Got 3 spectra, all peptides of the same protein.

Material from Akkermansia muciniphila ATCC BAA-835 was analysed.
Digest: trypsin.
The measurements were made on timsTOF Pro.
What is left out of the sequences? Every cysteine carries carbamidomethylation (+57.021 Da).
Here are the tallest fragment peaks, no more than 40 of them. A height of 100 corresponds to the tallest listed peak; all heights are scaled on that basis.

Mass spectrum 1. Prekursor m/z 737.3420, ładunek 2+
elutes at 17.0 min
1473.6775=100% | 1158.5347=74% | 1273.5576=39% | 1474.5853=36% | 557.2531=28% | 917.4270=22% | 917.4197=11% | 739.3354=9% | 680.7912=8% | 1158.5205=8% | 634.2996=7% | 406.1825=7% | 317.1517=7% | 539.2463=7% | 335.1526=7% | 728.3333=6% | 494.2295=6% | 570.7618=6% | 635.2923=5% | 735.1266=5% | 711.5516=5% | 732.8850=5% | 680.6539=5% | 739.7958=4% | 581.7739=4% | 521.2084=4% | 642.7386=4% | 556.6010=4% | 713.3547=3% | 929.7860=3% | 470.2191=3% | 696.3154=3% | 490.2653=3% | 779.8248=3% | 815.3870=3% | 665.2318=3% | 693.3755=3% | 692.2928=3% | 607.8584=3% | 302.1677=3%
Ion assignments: 335.1526 = y2, 406.1825 = y3, 521.2084 = y4, 634.2996 = y5, 917.4270 = y7, 1158.5347 = y10, 1273.5576 = y11, 680.7912 = y12^2+, 470.2191 = b5, 557.2531 = b6, 494.2295 = y8-NH3^2+, 570.7618 = y10-H2O^2+, 539.2463 = b6-H2O, 728.3333 = precursor-H2O^2+, 1473.6775 = precursor
Call: ISDPGSPWLDACR (very strong)

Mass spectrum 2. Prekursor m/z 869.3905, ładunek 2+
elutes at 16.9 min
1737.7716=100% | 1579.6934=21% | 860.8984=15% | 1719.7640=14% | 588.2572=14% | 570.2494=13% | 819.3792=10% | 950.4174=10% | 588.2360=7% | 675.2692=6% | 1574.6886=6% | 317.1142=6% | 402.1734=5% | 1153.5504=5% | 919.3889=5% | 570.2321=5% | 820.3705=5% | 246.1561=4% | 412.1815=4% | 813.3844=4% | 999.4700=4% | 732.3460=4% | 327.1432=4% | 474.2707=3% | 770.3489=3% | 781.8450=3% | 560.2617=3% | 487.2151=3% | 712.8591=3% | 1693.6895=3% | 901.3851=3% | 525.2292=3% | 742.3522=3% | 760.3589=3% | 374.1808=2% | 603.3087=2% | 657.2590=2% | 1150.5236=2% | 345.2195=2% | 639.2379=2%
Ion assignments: 246.1561 = y2, 345.2195 = y3, 603.3087 = y5, 732.3460 = y6, 819.3792 = y7, 950.4174 = y8, 1150.5236 = y10, 1579.6934 = y14, 402.1734 = b4, 588.2360 = b6, 675.2692 = b7, 919.3889 = b9, 781.8450 = y14-NH3^2+, 327.1432 = b3-H2O, 570.2321 = b6-H2O, 657.2590 = b7-H2O, 770.3489 = b8-H2O, 901.3851 = b9-H2O, 374.1808 = a4, 1737.7716 = precursor
Call: GTWGGESLMSEEEVAR (very strong)

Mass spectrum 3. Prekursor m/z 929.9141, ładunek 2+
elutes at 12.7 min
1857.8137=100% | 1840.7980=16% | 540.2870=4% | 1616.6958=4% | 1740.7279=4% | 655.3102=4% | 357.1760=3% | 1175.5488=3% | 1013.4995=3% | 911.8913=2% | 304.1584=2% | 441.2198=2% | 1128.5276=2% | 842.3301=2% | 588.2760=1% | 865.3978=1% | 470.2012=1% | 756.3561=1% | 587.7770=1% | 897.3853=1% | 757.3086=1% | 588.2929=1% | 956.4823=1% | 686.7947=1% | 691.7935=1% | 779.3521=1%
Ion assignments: 304.1584 = y2, 441.2198 = y3, 540.2870 = y4, 655.3102 = y5, 756.3561 = y6, 956.4823 = y8, 1013.4995 = y9, 1128.5276 = y10, 1616.6958 = y14, 865.3978 = y15^2+, 357.1760 = b3, 470.2012 = b4-H2O
Call: EINMNEDGSLTDVHER (very strong)

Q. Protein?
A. Alpha-galactosidase (Amuc_0855, B2UQF3).

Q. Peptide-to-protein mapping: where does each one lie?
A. GTWGGESLMSEEEVAR (164-179), ISDPGSPWLDACR (455-467), EINMNEDGSLTDVHER (664-679).

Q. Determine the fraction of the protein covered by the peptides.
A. They cover 45 of 716 residues (6%).